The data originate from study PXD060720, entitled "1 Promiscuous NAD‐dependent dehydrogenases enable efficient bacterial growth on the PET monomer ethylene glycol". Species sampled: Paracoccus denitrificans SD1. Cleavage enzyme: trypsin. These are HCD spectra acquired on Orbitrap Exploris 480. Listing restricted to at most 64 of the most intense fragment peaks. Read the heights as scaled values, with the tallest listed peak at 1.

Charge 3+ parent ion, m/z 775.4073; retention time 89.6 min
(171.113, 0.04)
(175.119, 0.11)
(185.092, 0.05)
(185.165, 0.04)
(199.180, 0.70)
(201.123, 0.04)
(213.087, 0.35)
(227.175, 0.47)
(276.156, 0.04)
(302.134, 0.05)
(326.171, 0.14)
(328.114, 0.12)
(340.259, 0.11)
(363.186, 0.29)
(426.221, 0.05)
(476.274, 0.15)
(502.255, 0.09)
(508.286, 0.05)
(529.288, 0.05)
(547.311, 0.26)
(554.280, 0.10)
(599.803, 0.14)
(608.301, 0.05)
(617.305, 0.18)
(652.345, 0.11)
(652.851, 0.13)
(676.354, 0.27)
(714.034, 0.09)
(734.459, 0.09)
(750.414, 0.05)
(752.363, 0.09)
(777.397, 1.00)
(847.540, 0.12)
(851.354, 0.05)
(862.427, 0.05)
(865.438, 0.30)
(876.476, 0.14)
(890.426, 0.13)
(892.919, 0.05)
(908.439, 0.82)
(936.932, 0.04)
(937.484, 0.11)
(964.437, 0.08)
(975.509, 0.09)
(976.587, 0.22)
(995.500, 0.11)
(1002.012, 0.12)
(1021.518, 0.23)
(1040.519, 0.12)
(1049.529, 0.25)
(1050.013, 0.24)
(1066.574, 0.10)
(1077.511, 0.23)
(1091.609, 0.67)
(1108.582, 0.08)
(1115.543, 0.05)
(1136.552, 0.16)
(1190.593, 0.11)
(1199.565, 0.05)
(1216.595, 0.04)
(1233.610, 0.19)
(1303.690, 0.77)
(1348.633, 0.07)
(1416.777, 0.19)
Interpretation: LILLSHGIEDPDLMTEALSEK
Reliability: 99%
PTMs: none | Monoisotopic mass: 2323.1981 Da | Error: +0.8 ppm | Organism: Paracoccus denitrificans | Precursor neutral mass: 2323.200 Da | Stretches of unproven order: L4-S5, H6-G7, E20-K21
Fragment ions:
(171.113, 0.04) (internal GI)
(175.119, 0.11) (?)
(185.092, 0.05) (internal DP-CO)
(185.165, 0.04) (?)
(199.180, 0.70) (a2)
(201.123, 0.04) (internal LS)
(213.087, 0.35) (internal DP)
(227.175, 0.47) (b2)
(276.156, 0.04) (y2)
(302.134, 0.05) (internal TEA)
(326.171, 0.14) (internal PDL)
(328.114, 0.12) (internal DPD)
(340.259, 0.11) (b3)
(363.186, 0.29) (y3)
(426.221, 0.05) (?)
(476.274, 0.15) (y4)
(502.255, 0.09) (y9-H2O++)
(508.286, 0.05) (?)
(529.288, 0.05) (?)
(547.311, 0.26) (y5)
(554.280, 0.10) (?)
(599.803, 0.14) (?)
(608.301, 0.05) (y11-H2O++)
(617.305, 0.18) (y11++)
(652.345, 0.11) (b12++)
(652.851, 0.13) (b12++ isotope)
(676.354, 0.27) (y6)
(714.034, 0.09) (?)
(734.459, 0.09) (b7)
(750.414, 0.05) (?)
(752.363, 0.09) (?)
(777.397, 1.00) (y7)
(847.540, 0.12) (b8)
(851.354, 0.05) (?)
(862.427, 0.05) (?)
(865.438, 0.30) (?)
(876.476, 0.14) (?)
(890.426, 0.13) (y8-H2O)
(892.919, 0.05) (y16++)
(908.439, 0.82) (y8)
(936.932, 0.04) (?)
(937.484, 0.11) (?)
(964.437, 0.08) (?)
(975.509, 0.09) (?)
(976.587, 0.22) (b9)
(995.500, 0.11) (?)
(1002.012, 0.12) (?)
(1021.518, 0.23) (y9)
(1040.519, 0.12) (y19-H2O++)
(1049.529, 0.25) (y19++)
(1050.013, 0.24) (?)
(1066.574, 0.10) (?)
(1077.511, 0.23) (?)
(1091.609, 0.67) (b10)
(1108.582, 0.08) (?)
(1115.543, 0.05) (?)
(1136.552, 0.16) (y10)
(1190.593, 0.11) (?)
(1199.565, 0.05) (?)
(1216.595, 0.04) (y11-NH3)
(1233.610, 0.19) (y11)
(1303.690, 0.77) (b12)
(1348.633, 0.07) (y12)
(1416.777, 0.19) (b13)